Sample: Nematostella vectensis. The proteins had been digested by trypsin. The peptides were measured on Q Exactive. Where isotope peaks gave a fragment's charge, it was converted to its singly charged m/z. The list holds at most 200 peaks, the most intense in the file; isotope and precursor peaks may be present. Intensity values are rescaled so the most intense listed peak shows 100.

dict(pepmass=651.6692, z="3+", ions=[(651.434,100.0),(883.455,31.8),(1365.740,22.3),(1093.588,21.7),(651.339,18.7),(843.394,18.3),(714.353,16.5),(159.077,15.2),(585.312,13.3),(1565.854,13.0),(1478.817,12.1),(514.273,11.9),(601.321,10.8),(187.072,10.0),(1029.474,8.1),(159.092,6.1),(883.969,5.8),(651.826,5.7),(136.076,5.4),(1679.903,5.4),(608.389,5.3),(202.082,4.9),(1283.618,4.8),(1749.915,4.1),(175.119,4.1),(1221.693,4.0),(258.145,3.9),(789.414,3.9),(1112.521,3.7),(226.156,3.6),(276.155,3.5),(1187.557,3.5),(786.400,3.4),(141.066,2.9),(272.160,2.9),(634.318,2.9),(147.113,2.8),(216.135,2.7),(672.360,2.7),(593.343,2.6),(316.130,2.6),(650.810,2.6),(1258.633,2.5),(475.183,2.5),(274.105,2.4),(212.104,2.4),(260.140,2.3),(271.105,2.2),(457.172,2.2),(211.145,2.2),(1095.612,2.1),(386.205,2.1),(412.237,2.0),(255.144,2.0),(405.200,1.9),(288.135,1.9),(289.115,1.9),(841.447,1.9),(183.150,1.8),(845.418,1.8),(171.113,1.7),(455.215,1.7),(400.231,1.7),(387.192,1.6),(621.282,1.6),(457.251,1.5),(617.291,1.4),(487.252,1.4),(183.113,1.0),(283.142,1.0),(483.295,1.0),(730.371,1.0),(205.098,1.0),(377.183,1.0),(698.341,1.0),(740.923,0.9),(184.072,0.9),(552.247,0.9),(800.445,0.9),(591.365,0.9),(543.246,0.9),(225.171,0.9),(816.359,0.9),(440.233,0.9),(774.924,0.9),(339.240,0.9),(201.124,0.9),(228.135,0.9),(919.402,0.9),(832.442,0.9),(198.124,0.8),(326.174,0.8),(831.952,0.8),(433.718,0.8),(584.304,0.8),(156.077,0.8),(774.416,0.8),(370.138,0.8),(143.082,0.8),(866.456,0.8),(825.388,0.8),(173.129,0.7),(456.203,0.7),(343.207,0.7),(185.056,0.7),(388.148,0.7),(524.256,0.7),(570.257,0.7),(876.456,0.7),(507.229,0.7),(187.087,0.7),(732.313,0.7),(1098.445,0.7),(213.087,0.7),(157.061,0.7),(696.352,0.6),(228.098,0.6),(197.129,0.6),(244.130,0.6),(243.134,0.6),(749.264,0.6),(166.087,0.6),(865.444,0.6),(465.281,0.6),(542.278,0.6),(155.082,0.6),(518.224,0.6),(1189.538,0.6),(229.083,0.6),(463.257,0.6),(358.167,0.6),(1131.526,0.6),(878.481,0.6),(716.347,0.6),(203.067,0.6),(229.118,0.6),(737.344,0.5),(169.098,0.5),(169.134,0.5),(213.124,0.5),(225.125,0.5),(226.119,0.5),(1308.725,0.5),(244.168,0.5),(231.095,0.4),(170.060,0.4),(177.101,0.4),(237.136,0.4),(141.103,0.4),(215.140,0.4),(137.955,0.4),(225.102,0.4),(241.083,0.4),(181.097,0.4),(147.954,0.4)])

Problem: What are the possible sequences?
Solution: DASNSLGSKPLPNAPVEEK
Posterior probability: 0.99

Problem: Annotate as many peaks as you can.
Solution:
* 147.113 = y(1) +K
* 276.155 = y(2) +E
* 405.200 = y(3) +E
* 601.321 = y(5) +PV
* 672.360 = y(6) +A
* 786.400 = y(7) +N
* 883.455 = y(8) +P
* 1093.588 = y(10) +PL
* 1221.693 = y(11) +K
* 1308.725 = y(12) +S
* 1365.740 = y(13) +G
* 1478.817 = y(14) +L
* 1565.854 = y(15) +S
* 1679.903 = y(16) +N
* 883.969 = y(17)++ +S
* 187.072 = b(2) +DA
* 274.105 = b(3) +S
* 388.148 = b(4) +N
* 475.183 = b(5) +S
* 732.313 = b(8) +LGS
* 584.304 = b(12)++
* 258.145 = y(2)-H2O
* 387.192 = y(3)-H2O
* 865.444 = y(8)-H2O
* 433.718 = y(8)-NH3++
* 774.924 = y(15)-NH3++
* 1749.915 = y(17)-NH3
* 370.138 = b(4)-H2O
* 457.172 = b(5)-H2O
* 570.257 = b(6)-H2O
* 843.394 = b(9)-NH3
* 159.077 = a(2)
* 141.103 = AP-CO internal
* 169.098 = AP internal
* 169.134 = PV-CO internal
* 171.113 = LG internal
* 173.129 = SL-CO internal
* 183.113 = SL-H2O internal
* 183.150 = PL-CO internal
* 184.072 = SN-H2O internal
* 197.129 = PV internal
* 198.124 = SK-H2O internal
* 201.124 = SL internal
* 202.082 = SN internal
* 211.145 = PL internal
* 212.104 = PN internal
* 216.135 = SK internal
* 226.156 = KP internal
* 229.118 = VE internal
* 271.105 = SNS-H2O internal
* 283.142 = PNA internal
* 289.115 = SNS internal
* 326.174 = PVE internal
* 339.240 = KPL internal
* 455.215 = PVEE internal